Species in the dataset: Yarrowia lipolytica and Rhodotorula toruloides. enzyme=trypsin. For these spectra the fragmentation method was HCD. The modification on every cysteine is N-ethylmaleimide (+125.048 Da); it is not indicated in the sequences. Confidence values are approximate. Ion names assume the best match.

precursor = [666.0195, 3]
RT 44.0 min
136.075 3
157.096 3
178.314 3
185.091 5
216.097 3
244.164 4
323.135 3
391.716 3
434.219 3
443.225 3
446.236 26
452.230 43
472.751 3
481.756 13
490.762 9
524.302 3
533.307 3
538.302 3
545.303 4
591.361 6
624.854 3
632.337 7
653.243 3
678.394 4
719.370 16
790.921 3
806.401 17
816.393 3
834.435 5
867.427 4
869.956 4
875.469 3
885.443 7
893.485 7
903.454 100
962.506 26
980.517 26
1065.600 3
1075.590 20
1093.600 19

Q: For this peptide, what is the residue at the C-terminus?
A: Arginine [R].

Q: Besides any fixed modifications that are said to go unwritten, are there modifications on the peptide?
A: No, there is none to report.

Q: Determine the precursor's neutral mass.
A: 1995.037 Da, where the mass equals 3 times (m/z − 1.00728).

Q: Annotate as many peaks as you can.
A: 446.236 y4; 545.303 y5 +V; 632.337 y6 +S; 719.370 y7 +S; 806.401 y8 +S; 903.454 y9 +P; 452.230 y9²⁺; 885.443 y17²⁺; 591.361 b5; 678.394 b6 +S; 893.485 b8 +SQ; 980.517 b9 +S; 490.762 b9²⁺; 1093.600 b10 +L; 443.225 y9-H2O²⁺; 875.469 b8-H2O; 962.506 b9-H2O; 481.756 b9-H2O²⁺; 1075.590 b10-H2O; 538.302 b10-H2O²⁺; 1065.600 a10; 157.096 internal PS-CO; 185.091 internal PS; 216.097 internal SQ

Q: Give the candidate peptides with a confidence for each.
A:
1. LINHLSSQSLPSSSVPSSR, probability 99%

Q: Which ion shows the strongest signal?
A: m/z 903.454: y9, the last 9 residues (PSSSVPSSR), charge 1+.

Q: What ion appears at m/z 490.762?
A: Ion: b9²⁺. m/z: 490.762. Corresponds to the first 9 residues (LINHLSSQS), charge 2+.

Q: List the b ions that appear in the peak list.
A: b5, b6, b8, b9 and b10.

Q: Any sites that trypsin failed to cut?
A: Missed sites: 0.